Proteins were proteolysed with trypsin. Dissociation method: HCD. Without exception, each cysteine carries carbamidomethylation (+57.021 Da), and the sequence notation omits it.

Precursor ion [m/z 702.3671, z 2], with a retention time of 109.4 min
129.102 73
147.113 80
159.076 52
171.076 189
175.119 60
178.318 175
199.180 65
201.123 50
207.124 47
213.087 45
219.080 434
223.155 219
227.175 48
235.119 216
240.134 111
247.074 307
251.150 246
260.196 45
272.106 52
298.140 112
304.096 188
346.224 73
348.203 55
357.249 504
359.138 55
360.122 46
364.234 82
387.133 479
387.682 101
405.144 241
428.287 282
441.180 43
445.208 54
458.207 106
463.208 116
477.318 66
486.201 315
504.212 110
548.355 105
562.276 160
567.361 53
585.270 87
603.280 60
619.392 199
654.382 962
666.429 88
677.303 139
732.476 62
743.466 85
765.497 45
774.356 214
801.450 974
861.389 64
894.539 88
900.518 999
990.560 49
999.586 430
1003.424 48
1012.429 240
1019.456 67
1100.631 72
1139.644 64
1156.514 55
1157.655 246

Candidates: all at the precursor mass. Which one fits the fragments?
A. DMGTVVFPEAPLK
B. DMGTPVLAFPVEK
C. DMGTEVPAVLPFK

A. Match counts for b and y ions: 15 for A, 7 for B and 7 for C.

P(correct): 99%
Marked peaks: [(129.102, "y1-18"), (147.113, "y1"), (159.076, "internal GT"), (201.123, "internal TV"), (219.080, "a2"), (247.074, "b2"), (260.196, "y2"), (298.140, "internal PEA"), (304.096, "b3"), (357.249, "y3"), (387.133, "b4-18"), (405.144, "b4"), (428.287, "y4"), (445.208, "internal FPEA"), (486.201, "b5-18"), (504.212, "b5"), (585.270, "b6-18"), (603.280, "b6"), (654.382, "y6"), (801.450, "y7"), (900.518, "y8"), (999.586, "y9"), (1100.631, "y10"), (1139.644, "y11-18"), (1157.655, "y11")]
Looks chimeric with: HLILAAIEEFPHIPVCMHQDHGTSPDVCQR [z=5] - y1 175.119, b2 251.150, b3 364.234, y3 463.208, b4 477.318, b5 548.355, y4 562.276, b6 619.392, y5 677.303, b7 732.476, y6 774.356, y7 861.389, b9 990.560, y9 1019.456, y10 1156.514